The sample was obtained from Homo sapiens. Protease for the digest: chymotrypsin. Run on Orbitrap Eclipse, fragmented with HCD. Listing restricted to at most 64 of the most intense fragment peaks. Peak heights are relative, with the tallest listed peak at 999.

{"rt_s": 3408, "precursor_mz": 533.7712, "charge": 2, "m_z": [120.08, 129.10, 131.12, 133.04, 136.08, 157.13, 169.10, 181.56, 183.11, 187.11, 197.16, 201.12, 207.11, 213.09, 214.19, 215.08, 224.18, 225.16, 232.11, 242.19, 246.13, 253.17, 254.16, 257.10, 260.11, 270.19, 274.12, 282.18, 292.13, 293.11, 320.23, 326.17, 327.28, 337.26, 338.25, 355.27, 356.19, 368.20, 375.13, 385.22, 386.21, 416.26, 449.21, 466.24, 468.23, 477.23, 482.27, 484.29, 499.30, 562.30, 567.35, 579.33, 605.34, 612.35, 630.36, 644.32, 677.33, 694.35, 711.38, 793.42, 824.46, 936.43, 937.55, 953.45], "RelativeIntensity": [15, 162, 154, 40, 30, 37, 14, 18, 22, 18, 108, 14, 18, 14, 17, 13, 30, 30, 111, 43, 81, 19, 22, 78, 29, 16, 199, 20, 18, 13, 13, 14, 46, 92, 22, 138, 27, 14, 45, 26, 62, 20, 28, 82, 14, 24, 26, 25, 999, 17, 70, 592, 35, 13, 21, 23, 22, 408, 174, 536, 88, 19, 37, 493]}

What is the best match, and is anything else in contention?
#1 IC(cam)VDIRQY	0.99

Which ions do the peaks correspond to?
m/z 466.24: y3
m/z 579.33: y4
m/z 694.35: y5
m/z 793.42: y6
m/z 953.45: y7
m/z 477.23: y7++
m/z 274.12: b2
m/z 292.13: y2-H2O
m/z 293.11: y2-NH3
m/z 449.21: y3-NH3
m/z 562.30: y4-NH3
m/z 677.33: y5-NH3
m/z 936.43: y7-NH3
m/z 468.23: y7-H2O++
m/z 246.13: a2
m/z 232.11: internal C(cam)V-CO
m/z 260.11: internal C(cam)V
m/z 270.19: internal IR
m/z 375.13: internal C(cam)VD
m/z 385.22: internal DIR
m/z 484.29: internal VDIR
m/z 133.04: C(cam) immonium
m/z 136.08: Y immonium

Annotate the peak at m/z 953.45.
The peak at m/z 953.45 is y7: the last 7 residues (CVDIRQY), charge 1+.

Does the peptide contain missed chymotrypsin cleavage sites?
No site was missed.

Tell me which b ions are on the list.
b2.